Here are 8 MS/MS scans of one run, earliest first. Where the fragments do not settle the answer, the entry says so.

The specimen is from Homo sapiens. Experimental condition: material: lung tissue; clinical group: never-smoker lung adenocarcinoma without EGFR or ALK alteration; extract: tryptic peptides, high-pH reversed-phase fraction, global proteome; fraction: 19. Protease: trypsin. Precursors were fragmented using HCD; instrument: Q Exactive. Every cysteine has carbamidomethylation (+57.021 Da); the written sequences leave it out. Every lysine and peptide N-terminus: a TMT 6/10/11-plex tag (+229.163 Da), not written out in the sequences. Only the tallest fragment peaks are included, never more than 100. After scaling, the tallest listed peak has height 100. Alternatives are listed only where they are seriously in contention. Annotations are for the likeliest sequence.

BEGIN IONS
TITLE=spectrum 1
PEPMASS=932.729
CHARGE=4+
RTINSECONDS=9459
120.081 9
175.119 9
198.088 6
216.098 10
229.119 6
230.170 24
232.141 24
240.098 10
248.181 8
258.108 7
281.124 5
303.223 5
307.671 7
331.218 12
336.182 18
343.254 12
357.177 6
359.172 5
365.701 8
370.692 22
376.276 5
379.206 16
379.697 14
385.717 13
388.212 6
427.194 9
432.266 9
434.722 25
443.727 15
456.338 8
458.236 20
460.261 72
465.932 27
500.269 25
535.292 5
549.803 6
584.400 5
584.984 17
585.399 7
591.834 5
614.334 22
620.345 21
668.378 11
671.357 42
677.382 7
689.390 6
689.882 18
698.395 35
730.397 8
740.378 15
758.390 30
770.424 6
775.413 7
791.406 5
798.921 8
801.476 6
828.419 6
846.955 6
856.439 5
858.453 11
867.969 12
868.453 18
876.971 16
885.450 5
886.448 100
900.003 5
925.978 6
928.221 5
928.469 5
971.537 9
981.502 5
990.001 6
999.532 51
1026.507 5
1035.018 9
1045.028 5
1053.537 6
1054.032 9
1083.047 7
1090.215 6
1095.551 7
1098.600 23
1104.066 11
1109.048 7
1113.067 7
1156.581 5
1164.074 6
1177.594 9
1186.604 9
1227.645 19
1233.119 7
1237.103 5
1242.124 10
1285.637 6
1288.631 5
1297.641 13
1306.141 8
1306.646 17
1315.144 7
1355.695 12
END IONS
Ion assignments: 120.08 immonium F, 175.12 y1, 198.09 internal-SQ-H2O, 216.10 internal-SQ, 229.12 internal-VE, 230.17 intact tag, 232.14 y2, 240.10 internal-EQ-H2O, 258.11 internal-EQ, 303.22 a1, 307.67 y5^2+, 331.22 b1, 336.18 y6^2+, 357.18 internal-VEQ, 385.72 y7^2+, 427.19 internal-PGGSQ, 432.27 a2, 458.24 y4, 460.26 b2, 465.93 y13^3+, 535.29 y10^2+, 584.98 y16^3+, 591.83 y11^2+, 614.33 b4, 671.36 b5, 689.39 y13-H2O^2+, 689.88 y13-NH3^2+, 698.40 y13^2+, 730.40 a6, 740.38 b6-H2O, 758.39 b6, 770.42 y7, 791.41 y21^3+, 858.45 a7, 867.97 y16-H2O^2+, 876.97 y16^2+, 886.45 b7, 925.98 y17-NH3^2+, 928.22 parent-NH3^4+, 928.47 parent-NH3^4+ iso1, 971.54 a8, 990.00 y18-NH3^2+, 999.53 b8, 1053.54 y19-H2O^2+, 1054.03 y19-NH3^2+, 1098.60 b9, 1104.07 y20-H2O^2+, 1113.07 y20^2+, 1177.59 y21-H2O^2+, 1186.60 y21^2+, 1227.65 b10, 1242.12 y22-NH3^2+, 1306.14 y23-H2O^2+, 1306.65 y23-NH3^2+, 1315.14 y23^2+, 1355.70 b11
Candidates, best first: {"TEPGGSQLVEQFTQQDLEDGRLGLEVGRPEGR as its M+1 isotope": "99%"}
Modifications: only the fixed ones; Formula: C155[13C]4H257N46[15N]O56; Calculated mass: 3725.8812 Da; Cleavages seen: 21 of 31; Protein match: Chondroitin sulfate proteoglycan 4 (CSPG4, Q6UVK1); Neutral mass: 3726.887 Da (M+1 peak)

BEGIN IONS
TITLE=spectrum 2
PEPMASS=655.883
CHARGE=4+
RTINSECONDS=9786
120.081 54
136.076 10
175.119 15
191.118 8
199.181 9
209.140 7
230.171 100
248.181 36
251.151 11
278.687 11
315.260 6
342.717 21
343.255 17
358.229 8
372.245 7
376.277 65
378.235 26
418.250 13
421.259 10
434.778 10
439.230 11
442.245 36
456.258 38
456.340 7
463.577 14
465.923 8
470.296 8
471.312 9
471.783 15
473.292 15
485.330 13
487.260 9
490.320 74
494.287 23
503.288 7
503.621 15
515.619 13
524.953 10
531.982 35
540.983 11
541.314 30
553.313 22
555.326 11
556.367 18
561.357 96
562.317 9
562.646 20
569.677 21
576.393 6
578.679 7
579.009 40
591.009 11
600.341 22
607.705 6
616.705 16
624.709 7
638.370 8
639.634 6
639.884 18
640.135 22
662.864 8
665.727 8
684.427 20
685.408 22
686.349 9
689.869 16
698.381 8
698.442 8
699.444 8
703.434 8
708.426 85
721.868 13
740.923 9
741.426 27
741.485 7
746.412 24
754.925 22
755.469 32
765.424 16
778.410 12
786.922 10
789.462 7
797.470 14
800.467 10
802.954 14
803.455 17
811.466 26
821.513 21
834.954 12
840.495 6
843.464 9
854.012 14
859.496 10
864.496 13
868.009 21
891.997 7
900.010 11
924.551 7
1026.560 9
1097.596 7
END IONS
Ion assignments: 120.08 immonium F, 230.17 intact tag, 315.26 a1, 343.26 b1, 376.28 y1, 421.26 b5^2+, 456.26 internal-RDAI, 456.34 b2, 463.58 b9^3+, 473.29 y2-NH3, 487.26 b10^3+, 490.32 y2, 524.95 b11^3+, 561.36 y3, 562.65 b12^3+, 600.34 b13^3+, 639.63 parent-CH4SO^4+, 639.88 parent-CH4SO^4+ iso1, 640.14 parent-CH4SO^4+ iso2, 685.41 b4, 686.35 b9-NH3^2+, 708.43 y4, 721.87 b10-NH3^2+, 778.41 b11-NH3^2+, 786.92 b11^2+, 821.51 y5, 834.95 b12-NH3^2+, 843.46 b12^2+, 900.01 b13^2+
Candidates, best first: {"IINDREM[+15.9949]RDAIILIFANK as its M+1 isotope": "99%"}
Modifications: oxidation on M7; Formula: C111[13C]8H201N29[15N]2O32S; Calculated mass: 2618.4984 Da; Cleavages seen: 13 of 17; Protein match: ADP-ribosylation factor 6 (ARF6, P62330); Neutral mass: 2619.503 Da (M+1 peak)

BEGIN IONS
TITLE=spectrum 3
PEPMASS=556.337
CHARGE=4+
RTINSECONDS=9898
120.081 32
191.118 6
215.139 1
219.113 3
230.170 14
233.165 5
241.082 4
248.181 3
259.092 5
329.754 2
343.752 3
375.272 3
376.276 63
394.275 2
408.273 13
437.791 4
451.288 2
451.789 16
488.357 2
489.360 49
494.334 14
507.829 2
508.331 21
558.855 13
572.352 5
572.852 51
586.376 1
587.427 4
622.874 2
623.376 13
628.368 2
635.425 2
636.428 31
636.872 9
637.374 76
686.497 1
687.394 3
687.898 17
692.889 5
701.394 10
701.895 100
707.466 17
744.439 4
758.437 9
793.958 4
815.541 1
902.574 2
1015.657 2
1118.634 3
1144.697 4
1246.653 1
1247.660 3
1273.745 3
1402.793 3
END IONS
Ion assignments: 120.08 immonium F, 191.12 internal-AF-CO, 219.11 internal-AF, 230.17 intact tag, 241.08 internal-Q[+0.9840]E-H2O, 259.09 internal-Q[+0.9840]E, 343.75 b2^2+, 376.28 y1, 408.27 b3^2+, 451.79 b4^2+, 489.36 y2, 508.33 b5^2+, 572.85 b6^2+, 587.43 b1, 628.37 b7-H2O^2+, 636.43 y3, 637.37 b7^2+, 686.50 b2, 692.89 b8-H2O^2+, 701.90 b8^2+, 707.47 y4, 758.44 b9^2+, 793.96 b10^2+, 815.54 b3, 902.57 b4, 1015.66 b5, 1144.70 b6, 1273.75 b7, 1402.79 b8
Candidates, best first: {"KVESLQ[+0.9840]EEIAFLK": "99%"}
Modifications: deamidation on Q6; Formula: C94[13C]12H175N18[15N]3O29; Calculated mass: 2221.3178 Da; Cleavages seen: 12 of 12; Protein match: Vimentin (VIM, P08670); Neutral mass: 2221.319 Da

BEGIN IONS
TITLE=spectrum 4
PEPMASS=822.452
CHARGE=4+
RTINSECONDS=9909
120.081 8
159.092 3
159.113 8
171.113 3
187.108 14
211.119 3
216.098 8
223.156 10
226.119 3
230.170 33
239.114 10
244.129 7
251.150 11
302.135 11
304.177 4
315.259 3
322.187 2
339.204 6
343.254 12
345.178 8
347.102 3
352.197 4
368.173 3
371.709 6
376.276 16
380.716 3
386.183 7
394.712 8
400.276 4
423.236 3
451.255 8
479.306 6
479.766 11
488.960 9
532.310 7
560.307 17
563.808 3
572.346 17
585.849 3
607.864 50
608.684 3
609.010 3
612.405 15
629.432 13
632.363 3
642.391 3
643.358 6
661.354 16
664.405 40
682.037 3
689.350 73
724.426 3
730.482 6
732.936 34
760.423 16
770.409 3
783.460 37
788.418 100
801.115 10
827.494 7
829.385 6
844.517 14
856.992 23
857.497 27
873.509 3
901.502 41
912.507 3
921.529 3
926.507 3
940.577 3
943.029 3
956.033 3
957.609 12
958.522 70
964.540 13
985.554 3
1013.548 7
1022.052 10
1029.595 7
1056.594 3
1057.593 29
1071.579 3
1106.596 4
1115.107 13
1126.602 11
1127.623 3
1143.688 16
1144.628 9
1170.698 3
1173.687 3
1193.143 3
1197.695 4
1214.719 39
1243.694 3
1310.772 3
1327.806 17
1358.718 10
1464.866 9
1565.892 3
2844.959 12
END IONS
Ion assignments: 120.08 immonium F, 159.09 immonium W, 159.11 internal-VS-CO, 171.11 internal-LG, 187.11 internal-VS, 211.12 internal-TH-CO, 216.10 internal-SQ, 223.16 internal-HL-CO, 226.12 internal-GVS-H2O, 230.17 intact tag, 239.11 internal-TH, 244.13 internal-GVS, 251.15 internal-HL, 302.14 internal-SVD, 315.26 a1, 322.19 internal-HLA, 343.25 b1, 347.10 internal-GCE, 352.20 internal-THL, 368.17 internal-FTH-H2O, 376.28 y1, 386.18 internal-FTH, 400.28 b2, 423.24 internal-THLA, 479.31 y6^2+, 488.96 y10^3+, 532.31 a3, 560.31 b3, 572.35 y7^2+, 607.86 y8^2+, 612.41 y3-NH3, 629.43 y3, 643.36 y14^3+, 661.35 a4, 664.41 y9^2+, 689.35 b4, 724.43 y10-NH3^2+, 730.48 y4, 732.94 y10^2+, 760.42 a5, 770.41 b5-H2O, 783.46 y11^2+, 788.42 b5, 827.49 y5-NH3, 844.52 y5, 856.99 y12^2+, 857.50 y12^2+ iso1, 873.51 a6, 901.50 b6, 912.51 y13-NH3^2+, 940.58 y6-NH3, 956.03 y14-NH3^2+, 957.61 y6, 958.52 b7, 964.54 y14^2+, 1013.55 y15-NH3^2+, 1022.05 y15^2+, 1029.60 a8, 1057.59 b8, 1071.58 y16^2+, 1106.60 y17-NH3^2+, 1115.11 y17^2+, 1143.69 y7, 1144.63 b9, 1193.14 y19^2+, 1197.70 y8-NH3, 1214.72 y8, 1243.69 b10, 1310.77 y9-NH3, 1327.81 y9, 1358.72 b11, 1464.87 y10
Candidates, best first: {"LGCEVLGVSVDSQFTHLAWINTPRK as its M+1 isotope": "99%"}
Modifications: only the fixed ones; Formula: C142[13C]8H239N37[15N]2O41S; Calculated mass: 3284.7745 Da; Cleavages seen: 22 of 24; Protein match: Peroxiredoxin-2 (PRDX2, P32119); Neutral mass: 3285.779 Da (M+1 peak)

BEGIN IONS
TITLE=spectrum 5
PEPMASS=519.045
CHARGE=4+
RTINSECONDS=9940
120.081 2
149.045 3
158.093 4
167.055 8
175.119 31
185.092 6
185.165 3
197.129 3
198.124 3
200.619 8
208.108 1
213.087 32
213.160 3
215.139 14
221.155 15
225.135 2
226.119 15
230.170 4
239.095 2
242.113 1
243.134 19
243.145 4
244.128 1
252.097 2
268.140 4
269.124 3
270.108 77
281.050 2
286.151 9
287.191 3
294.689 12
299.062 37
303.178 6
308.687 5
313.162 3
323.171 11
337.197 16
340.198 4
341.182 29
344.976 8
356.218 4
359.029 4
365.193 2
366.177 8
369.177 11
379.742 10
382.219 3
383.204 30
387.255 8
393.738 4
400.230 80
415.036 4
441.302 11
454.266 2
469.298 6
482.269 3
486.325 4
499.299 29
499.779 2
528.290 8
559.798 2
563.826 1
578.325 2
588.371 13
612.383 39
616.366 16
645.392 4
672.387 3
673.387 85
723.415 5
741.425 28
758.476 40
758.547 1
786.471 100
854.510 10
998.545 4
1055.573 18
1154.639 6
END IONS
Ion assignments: 120.08 immonium F, 158.09 y1-NH3, 175.12 y1, 200.62 y3^2+, 230.17 intact tag, 270.11 internal-PDG, 286.15 y2-NH3, 287.19 b1, 303.18 y2, 356.22 internal-LEL, 369.18 internal-PDGV, 382.22 y3-H2O, 383.20 y3-NH3, 400.23 y3, 469.30 b3-CH4SO, 482.27 y4-NH3, 499.30 y4, 612.38 y5, 616.37 b4-CH4SO, 673.39 b5-CH4SO, 723.42 y6-H2O, 741.43 y6, 786.47 b6-CH4SO, 854.51 y7, 998.55 b8-CH4SO, 1055.57 b9-CH4SO, 1154.64 b10-CH4SO
Candidates, best first: {"GM[+15.9949]VFGIPDGVLELVPQR as its M+1 isotope": "80%", "GMVFGIP[+15.9949]DGVLELVPQR as its M+1 isotope": "5%"}
These differ only in where the modification sits.
Protein match: Basement membrane-specific heparan sulfate proteoglycan core protein (HSPG2, P98160); Neutral mass: 2072.151 Da (M+1 peak)

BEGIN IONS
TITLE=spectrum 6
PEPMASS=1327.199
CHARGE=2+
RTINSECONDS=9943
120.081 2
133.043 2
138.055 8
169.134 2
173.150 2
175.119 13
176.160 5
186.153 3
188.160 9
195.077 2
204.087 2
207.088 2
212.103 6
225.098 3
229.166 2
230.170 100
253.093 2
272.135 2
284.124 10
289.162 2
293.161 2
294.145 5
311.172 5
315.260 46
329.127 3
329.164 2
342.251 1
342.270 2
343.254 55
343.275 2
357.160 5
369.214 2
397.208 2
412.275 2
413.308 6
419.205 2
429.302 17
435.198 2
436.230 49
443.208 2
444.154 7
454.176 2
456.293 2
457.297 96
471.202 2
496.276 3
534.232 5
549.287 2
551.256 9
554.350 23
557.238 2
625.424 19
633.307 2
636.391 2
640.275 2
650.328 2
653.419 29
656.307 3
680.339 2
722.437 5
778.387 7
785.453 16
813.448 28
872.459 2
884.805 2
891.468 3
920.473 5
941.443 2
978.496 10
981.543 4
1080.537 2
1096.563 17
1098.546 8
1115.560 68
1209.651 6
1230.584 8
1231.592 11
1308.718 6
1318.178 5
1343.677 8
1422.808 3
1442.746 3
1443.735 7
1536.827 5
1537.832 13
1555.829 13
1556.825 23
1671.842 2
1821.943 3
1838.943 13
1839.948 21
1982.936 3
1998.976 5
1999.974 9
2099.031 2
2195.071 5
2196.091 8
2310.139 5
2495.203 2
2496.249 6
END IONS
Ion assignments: 120.08 immonium F, 133.04 immonium C(cam), 175.12 y1, 207.09 internal-HS-H2O, 212.10 internal-NP, 225.10 internal-HS, 230.17 intact tag, 253.09 internal-DH, 272.14 y2-NH3, 284.12 internal-PAD, 289.16 y2, 311.17 internal-NPV, 315.26 a1, 329.13 internal-CPA, 343.25 b1, 357.16 internal-PVC, 397.21 internal-PADL, 419.21 y3-NH3, 429.30 a2, 436.23 y3, 444.15 internal-CPAD, 457.30 b2, 471.20 internal-NPVC, 496.28 internal-PADLV, 534.23 y4-NH3, 551.26 y4, 554.35 b3, 625.42 a4, 633.31 y5-NH3, 636.39 b4-NH3, 640.28 internal-PVCPAD, 650.33 y5, 653.42 b4, 778.39 y6, 785.45 a5, 813.45 b5, 872.46 b14-NH3^2+, 891.47 y7, 978.50 y8, 981.54 b7, 1096.56 b8, 1098.55 y9-NH3, 1115.56 y9, 1209.65 b9, 1230.58 y10, 1231.59 y10 iso1, 1308.72 b10, 1343.68 y11, 1442.75 y12, 1536.83 b12, 1537.83 b12 iso1, 1555.83 y13, 1556.83 y13 iso1, 1838.94 y16, 1839.95 y16 iso1, 1998.98 y17, 1999.97 y17 iso1, 2195.07 y19, 2196.09 y19 iso1
Candidates, best first: {"INPVCPADLVIDHSIQVDFNR as its M+2 isotope": "99%"}
Modifications: only the fixed ones; Formula: C114[13C]4H188N31[15N]O35S; Calculated mass: 2650.3740 Da; Cleavages seen: 19 of 20; Protein match: Cytoplasmic aconitate hydratase (ACO1, P21399); Neutral mass: 2652.383 Da (M+2 peak)

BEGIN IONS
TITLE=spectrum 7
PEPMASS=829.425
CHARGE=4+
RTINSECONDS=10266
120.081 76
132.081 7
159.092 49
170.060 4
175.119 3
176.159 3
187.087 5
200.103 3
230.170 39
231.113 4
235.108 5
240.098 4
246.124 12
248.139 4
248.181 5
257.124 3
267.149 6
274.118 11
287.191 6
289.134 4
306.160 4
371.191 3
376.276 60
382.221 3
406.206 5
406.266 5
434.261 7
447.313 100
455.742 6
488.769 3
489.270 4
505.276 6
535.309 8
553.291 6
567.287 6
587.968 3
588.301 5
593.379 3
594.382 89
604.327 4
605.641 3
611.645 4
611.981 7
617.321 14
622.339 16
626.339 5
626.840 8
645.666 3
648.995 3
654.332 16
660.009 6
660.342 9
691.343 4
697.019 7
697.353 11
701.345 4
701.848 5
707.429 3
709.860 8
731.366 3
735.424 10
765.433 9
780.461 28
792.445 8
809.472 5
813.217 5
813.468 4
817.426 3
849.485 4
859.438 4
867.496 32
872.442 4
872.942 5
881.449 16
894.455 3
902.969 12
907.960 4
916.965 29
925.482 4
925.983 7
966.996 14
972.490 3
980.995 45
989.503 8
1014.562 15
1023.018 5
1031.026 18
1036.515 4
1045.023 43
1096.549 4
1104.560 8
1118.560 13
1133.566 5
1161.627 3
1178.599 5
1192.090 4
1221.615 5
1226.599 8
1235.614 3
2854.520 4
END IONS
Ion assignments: 120.08 immonium F, 159.09 immonium W, 200.10 internal-AQ, 230.17 intact tag, 235.11 internal-FS, 246.12 internal-SW-CO, 257.12 internal-QQ, 274.12 internal-SW, 287.19 b1, 376.28 y1, 382.22 y4-NH3^2+, 406.27 a2, 434.26 b2, 447.31 y2, 535.31 b3, 594.38 y3, 604.33 b4-H2O, 622.34 b4, 707.43 a5, 735.42 b5, 780.46 y4, 792.45 b6, 849.49 y5-H2O, 867.50 y5, 1014.56 y6, 1133.57 b9-CH4SO, 1161.63 y7
Candidates, best first: {"GFTSLGM[+15.9949]EEERIETAQQFFSWFAK as its M+1 isotope": "95%"}
Modifications: oxidation on M7; Formula: C146[13C]8H227N33[15N]2O44S; Calculated mass: 3312.6531 Da; Cleavages seen: 13 of 23; Protein match: Conserved oligomeric Golgi complex subunit 3 (COG3, Q96JB2); Neutral mass: 3313.671 Da (M+1 peak)

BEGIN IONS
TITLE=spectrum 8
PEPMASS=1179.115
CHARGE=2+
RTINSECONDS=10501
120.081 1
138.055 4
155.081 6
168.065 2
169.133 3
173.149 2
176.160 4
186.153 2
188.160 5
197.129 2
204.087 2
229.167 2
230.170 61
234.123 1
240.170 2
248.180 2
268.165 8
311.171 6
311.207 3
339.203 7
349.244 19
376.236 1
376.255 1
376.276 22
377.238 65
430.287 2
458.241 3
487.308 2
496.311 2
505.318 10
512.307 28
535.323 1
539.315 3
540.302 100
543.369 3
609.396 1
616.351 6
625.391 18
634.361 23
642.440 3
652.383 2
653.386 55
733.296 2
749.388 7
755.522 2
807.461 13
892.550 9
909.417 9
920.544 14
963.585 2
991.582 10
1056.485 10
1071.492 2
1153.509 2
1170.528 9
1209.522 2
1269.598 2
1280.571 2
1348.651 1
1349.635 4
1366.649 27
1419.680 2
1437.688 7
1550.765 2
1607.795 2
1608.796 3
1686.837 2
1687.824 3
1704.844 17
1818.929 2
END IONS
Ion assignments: 120.08 immonium F, 155.08 internal-PG, 169.13 internal-PV-CO, 197.13 internal-PV, 230.17 intact tag, 268.17 internal-LPG, 311.17 internal-PVN, 339.20 internal-PGLA, 349.24 a1, 376.28 y1, 377.24 b1, 458.24 internal-PVNF, 487.31 y2-H2O, 505.32 y2, 512.31 a2, 535.32 internal-PGLAPV, 540.30 b2, 616.35 y3-H2O, 625.39 a3, 634.36 y3, 653.39 b3, 733.30 internal-PVNFCD, 749.39 y4, 807.46 b5, 892.55 a6, 909.42 y5, 920.54 b6, 963.59 a7, 991.58 b7, 1056.49 y6, 1153.51 y7-NH3, 1170.53 y7, 1269.60 y8, 1348.65 y9-H2O, 1349.64 y9-NH3, 1366.65 y9, 1419.68 y10-H2O, 1437.69 y10, 1550.77 y11, 1607.80 y12, 1608.80 y12 iso1, 1686.84 y13-H2O, 1687.82 y13-NH3, 1704.84 y13
Candidates, best first: {"FYLPGLAPVNFCDEEK": "99%"}
Modifications: only the fixed ones; Formula: C104[13C]8H167N21[15N]2O30S; Calculated mass: 2356.2179 Da; Cleavages seen: 15 of 15; Protein match: Transmembrane 9 superfamily member 2 (TM9SF2, Q99805); Neutral mass: 2356.215 Da; Cleavage: one end was not made by the enzyme